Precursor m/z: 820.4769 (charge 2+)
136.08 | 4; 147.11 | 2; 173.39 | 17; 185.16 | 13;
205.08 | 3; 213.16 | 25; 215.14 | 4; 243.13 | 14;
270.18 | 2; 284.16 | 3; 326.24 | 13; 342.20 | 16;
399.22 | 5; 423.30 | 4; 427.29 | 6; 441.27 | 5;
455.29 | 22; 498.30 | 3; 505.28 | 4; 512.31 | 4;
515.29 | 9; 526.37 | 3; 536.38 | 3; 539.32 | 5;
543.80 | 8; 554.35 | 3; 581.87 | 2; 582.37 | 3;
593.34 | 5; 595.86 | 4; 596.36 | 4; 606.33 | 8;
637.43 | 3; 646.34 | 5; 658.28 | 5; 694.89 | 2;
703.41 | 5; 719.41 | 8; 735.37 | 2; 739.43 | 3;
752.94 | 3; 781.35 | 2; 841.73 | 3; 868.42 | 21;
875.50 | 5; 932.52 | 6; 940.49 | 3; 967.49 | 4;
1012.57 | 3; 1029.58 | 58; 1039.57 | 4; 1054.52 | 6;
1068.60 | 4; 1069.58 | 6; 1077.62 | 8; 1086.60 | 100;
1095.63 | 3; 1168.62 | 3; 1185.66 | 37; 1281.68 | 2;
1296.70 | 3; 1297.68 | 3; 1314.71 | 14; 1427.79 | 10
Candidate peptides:
  LVLEVGPGGVLTNLMK | 99%
PTMs: none; Chemical formula: C74H130N18O21S; Error: +0.8 ppm; Share of listed intensity explained: 72%; Backbone bonds with an ion: 11 of 15; Taxon: Ferrimicrobium acidiphilum; Precursor neutral mass: 1638.939 Da; Order not shown by the fragments: L1-V2, G9-V10, N13-M15
Fragment assignments: 147.11 (y1), 505.28 (y4), 606.33 (y5), 719.41 (y6), 875.50 (y8), 932.52 (y9), 1029.58 (y10), 515.29 (y10++), 1086.60 (y11), 543.80 (y11++), 1185.66 (y12), 593.34 (y12++), 1314.71 (y13), 1427.79 (y14), 213.16 (b2), 326.24 (b3), 455.29 (b4), 1069.58 (y11-NH3), 1296.70 (y13-H2O), 1297.68 (y13-NH3), 185.16 (a2), 427.29 (a4), 215.14 (internal LT), 243.13 (internal LE), 270.18 (internal GVL), 342.20 (internal VLE), 399.22 (internal LEVG), 441.27 (internal VLEV)

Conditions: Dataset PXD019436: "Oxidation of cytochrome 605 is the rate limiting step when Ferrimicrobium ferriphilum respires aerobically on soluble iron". The analysed material came from Ferrimicrobium acidiphilum DSM 19497. Proteolysis was carried out with trypsin. MS instrument: Orbitrap Fusion | fragmentation: HCD.